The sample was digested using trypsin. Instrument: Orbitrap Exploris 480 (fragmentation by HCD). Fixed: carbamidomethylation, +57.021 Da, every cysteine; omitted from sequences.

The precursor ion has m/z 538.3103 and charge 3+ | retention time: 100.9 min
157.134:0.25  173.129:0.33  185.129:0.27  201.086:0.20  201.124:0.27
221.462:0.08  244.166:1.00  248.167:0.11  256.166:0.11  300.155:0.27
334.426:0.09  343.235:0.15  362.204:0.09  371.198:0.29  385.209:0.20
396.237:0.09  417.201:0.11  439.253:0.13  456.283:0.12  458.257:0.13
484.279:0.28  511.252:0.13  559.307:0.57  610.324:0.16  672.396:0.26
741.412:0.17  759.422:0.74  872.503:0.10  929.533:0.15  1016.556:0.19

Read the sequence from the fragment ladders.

The precursor, m/z 538.3103 with charge state 3+, has neutral mass 1611.909 Da.

y ladder as read from the C-terminus, with water plus a proton (19.018) as the base:
y2 244.166: +225.148 = a gap that fits K + P (order open)
y3 343.235: +99.069 = V
y4 458.257: +115.022 = D
y5 559.307: +101.050 = T
y6 672.396: +113.089 = L/I
y7 759.422: +87.026 = S
y8 872.503: +113.081 = L/I
y9 929.533: +57.030 = G
y10 1016.556: +87.023 = S
From: last y ion; to: whole peptide (MH+); difference: 596.36 = an open gap

Stepping through the b ions from the N-terminus, beginning from a proton (1.007):
b2 185.129: +184.122 = a gap that fits A + L/I (order open)
b3 256.166: +71.037 = A
b4 385.209: +129.043 = E
b5 484.279: +99.070 = V
b(n) 741.412: +257.133 = a gap that fits A + W, or E + K, or R + T (order open)

The complement of y 1016.556 lies 113.09 from b 484.279: L/I

What the steps support is [184.122]AEVLSGLSLTDV[225.148]; they leave the rest open. Read L as L or I.

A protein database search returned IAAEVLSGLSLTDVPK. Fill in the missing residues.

184.122: IA, 184.121 by calculation
225.148: PK, 225.148 by calculation
Peptide mass: 1611.908 Da (calculated).

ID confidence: secure
Matched peaks: 157.134 [a2] | 173.129 [internal-LS-CO] | 185.129 [b2] | 201.086 [internal-AE] | 201.124 [internal-LS] | 244.166 [y2] | 256.166 [b3] | 300.155 [internal-AEV] | 343.235 [y3] | 385.209 [b4] | 417.201 [internal-SLTD] | 456.283 [a5] | 458.257 [y4] | 484.279 [b5] | 559.307 [y5] | 672.396 [y6] | 741.412 [b8] | 759.422 [y7] | 872.503 [y8] | 929.533 [y9] | 1016.556 [y10]